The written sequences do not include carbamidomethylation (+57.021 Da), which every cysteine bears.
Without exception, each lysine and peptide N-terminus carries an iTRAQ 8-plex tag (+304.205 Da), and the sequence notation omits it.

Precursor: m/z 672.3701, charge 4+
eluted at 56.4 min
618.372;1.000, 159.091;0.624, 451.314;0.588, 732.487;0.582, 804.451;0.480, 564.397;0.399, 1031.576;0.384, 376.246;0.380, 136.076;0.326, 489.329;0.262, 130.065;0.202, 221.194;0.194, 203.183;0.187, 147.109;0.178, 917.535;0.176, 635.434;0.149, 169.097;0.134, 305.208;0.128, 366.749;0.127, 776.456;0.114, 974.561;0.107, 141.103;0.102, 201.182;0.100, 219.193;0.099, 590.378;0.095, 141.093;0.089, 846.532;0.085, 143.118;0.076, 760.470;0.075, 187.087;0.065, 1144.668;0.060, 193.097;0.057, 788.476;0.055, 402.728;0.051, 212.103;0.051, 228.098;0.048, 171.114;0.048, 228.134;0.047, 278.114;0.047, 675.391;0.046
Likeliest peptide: ALEWLGGISSGGSTGYNPALK
Match probability: 99%
Not ruled out: none close
Modifications: only the fixed ones; Formula: C107[13C]14H192N30[15N]2O36; Monoisotopic mass: 2685.4587 Da; Intensity explained: 82%; Protein: Ig-like domain-containing protein (A0A452EH87); Residues: 44-64; Organism: Capra hircus; Stretches of unproven order: S9-Y16
Explained peaks:
618.372;1.000 b3, 159.091;0.624 Imm-W, 451.314;0.588 y1, 732.487;0.582 y4, 804.451;0.480 b4, 564.397;0.399 y2, 1031.576;0.384 b7, 376.246;0.380 b1, 136.076;0.326 Imm-Y, 489.329;0.262 b2, 130.065;0.202 ?, 221.194;0.194 ?, 203.183;0.187 ?, 147.109;0.178 ?, 917.535;0.176 b5, 635.434;0.149 y3, 169.097;0.134 int. PA, 305.208;0.128 whole tag, 366.749;0.127 y4^2+, 776.456;0.114 a4, 974.561;0.107 b6, 141.103;0.102 int. PA-CO, 201.182;0.100 ?, 219.193;0.099 ?, 590.378;0.095 a3, 141.093;0.089 ?, 846.532;0.085 y5, 143.118;0.076 int. LG-CO, 760.470;0.075 ?, 187.087;0.065 ?, 1144.668;0.060 b8, 193.097;0.057 ?, 788.476;0.055 ?, 402.728;0.051 ?, 212.103;0.051 int. NP, 228.098;0.048 ?, 171.114;0.048 int. LG, 228.134;0.047 int. LGG, 278.114;0.047 int. YN, 675.391;0.046 ?

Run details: Sample origin: Capra hircus. Conditions of this sample: strain: Anhui white goat; material: ovary; itraq mix: prepubertal and pubertal ovaries. Digest: trypsin. For these measurements the instrument was Q Exactive HF.